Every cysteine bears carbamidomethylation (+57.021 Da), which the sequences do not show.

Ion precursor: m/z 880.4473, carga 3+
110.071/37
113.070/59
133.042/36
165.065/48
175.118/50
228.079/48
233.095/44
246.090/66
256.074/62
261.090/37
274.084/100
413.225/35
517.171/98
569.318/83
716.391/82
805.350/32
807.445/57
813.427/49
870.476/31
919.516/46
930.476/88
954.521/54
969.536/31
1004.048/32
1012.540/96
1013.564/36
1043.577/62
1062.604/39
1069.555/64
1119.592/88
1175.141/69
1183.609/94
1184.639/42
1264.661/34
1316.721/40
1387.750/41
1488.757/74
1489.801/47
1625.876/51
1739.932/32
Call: (ac)-ACQDVSVVIHTACIIDVFGVTHR
Probability: 90%
Mods: acetylation on the N-terminus | Formula: C114H183N33O35S2 | Monoisotopic mass: 2638.2996 Da | Precursor mass error: +7.8 ppm | Intensity explained: 56% | Bonds covered: 12 of 22 | Protein match: 3 beta-hydroxysteroid dehydrogenase/Delta 5-->4-isomerase type 2 (HSD3B2, P26439) | Residues whose order the peaks leave open: A1-C2, S6-I9, T11-I14, D16-V17, G19-V20, T21-H22
Explained peaks: 110.071: imm(H), 133.042: imm(C(cam)), 175.118: y1, 246.090: a2, 256.074: b2-H2O, 274.084: b2, 413.225: y3, 517.171: b4, 569.318: y5, 716.391: y6, 813.427: y14++, 930.476: y8, 1004.048: y18-NH3++, 1012.540: y18++, 1043.577: y9, 1119.592: y20++, 1183.609: y21++, 1488.757: y13

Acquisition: Species sampled: Homo sapiens. Protease used: trypsin. Precursors were fragmented using HCD.